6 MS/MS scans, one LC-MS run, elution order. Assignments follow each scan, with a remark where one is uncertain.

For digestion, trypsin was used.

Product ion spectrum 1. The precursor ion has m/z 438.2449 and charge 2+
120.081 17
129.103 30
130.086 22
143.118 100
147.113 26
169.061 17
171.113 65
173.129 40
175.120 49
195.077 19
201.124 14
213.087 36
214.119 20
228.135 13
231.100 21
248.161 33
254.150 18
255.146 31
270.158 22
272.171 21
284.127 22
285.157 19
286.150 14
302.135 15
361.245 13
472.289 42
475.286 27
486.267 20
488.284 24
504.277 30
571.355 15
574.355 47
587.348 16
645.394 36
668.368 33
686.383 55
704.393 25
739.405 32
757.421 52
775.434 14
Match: [+27.9949]-TTAVNITK (85%)
Peak identities:
147.113 y1+
248.161 y2+
361.245 y3+
475.286 y4+
574.355 y5+
645.394 y6+
231.100 b2+
302.135 b3+
129.103 y1-H2O+
130.086 y1-NH3+
213.087 b2-H2O+
284.127 b3-H2O+
285.157 internal AVN

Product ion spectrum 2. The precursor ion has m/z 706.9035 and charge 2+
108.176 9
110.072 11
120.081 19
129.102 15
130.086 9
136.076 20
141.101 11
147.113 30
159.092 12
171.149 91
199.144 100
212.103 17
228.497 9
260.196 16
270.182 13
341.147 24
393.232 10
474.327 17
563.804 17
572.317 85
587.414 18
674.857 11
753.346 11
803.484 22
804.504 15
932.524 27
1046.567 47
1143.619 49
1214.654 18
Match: VVAPSD[+57.0215]AELTLIK (35%) / VVAPSDAE[+57.0215]LTLIK (35%)
Localization is not certain.
Peak identities (top candidate):
147.113 y1+
260.196 y2+
474.327 y4+
587.414 y5+
1046.567 y9+
1143.619 y10+
572.317 y10++
1214.654 y11+
199.144 b2+
270.182 b3+
129.102 y1-H2O+
130.086 y1-NH3+
563.804 y10-NH3++
171.149 a2+

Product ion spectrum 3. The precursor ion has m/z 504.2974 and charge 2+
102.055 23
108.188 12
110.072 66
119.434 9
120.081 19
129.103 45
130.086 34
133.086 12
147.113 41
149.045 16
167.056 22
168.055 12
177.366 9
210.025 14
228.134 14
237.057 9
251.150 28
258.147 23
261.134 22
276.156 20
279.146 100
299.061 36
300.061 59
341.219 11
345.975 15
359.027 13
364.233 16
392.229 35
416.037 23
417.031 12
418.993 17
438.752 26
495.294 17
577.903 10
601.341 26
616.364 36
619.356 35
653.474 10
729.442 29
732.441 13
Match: [+27.9949]-IHIINLEK (85%)
Peak identities:
147.113 y1+
276.156 y2+
616.364 y5+
729.442 y6+
279.146 b2+
392.229 b3+
619.356 b5+
732.441 b6+
129.103 y1-H2O+
130.086 y1-NH3+
258.147 y2-H2O+
261.134 b2-H2O+
601.341 b5-H2O+
251.150 a2+
364.233 a3+
495.294 prec-H2O++
228.134 internal IN
341.219 internal IIN
102.055 immonium E
110.072 immonium H

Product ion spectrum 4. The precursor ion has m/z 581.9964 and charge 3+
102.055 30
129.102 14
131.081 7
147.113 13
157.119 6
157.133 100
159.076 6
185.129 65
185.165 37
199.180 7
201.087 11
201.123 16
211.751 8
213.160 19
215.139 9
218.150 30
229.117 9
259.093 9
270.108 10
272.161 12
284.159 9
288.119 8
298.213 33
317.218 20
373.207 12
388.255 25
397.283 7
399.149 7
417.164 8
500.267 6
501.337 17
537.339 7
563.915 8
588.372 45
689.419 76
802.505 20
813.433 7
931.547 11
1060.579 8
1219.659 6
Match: no confident match

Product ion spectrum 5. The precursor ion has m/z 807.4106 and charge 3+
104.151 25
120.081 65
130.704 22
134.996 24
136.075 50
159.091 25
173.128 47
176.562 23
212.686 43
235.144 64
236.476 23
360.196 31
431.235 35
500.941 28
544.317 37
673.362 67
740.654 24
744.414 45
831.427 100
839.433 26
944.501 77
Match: VYSSFSQETVFSLLSAELAGQR isolated at M+1 (90%)
Peak identities:
360.196 y3+
431.235 y4+
544.317 y5+
673.362 y6+
831.427 y8+
944.501 y9+
235.144 a2+
120.081 immonium F
136.075 immonium Y

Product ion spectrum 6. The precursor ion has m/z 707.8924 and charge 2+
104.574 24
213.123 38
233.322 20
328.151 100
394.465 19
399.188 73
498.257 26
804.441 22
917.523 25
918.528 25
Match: [+27.9949]-ALDAVIESVTGALK (40%)
Peak identities:
804.441 y8+
917.523 y9+
213.123 b2+
328.151 b3+
399.188 b4+
498.257 b5+
918.528 y9+ isotope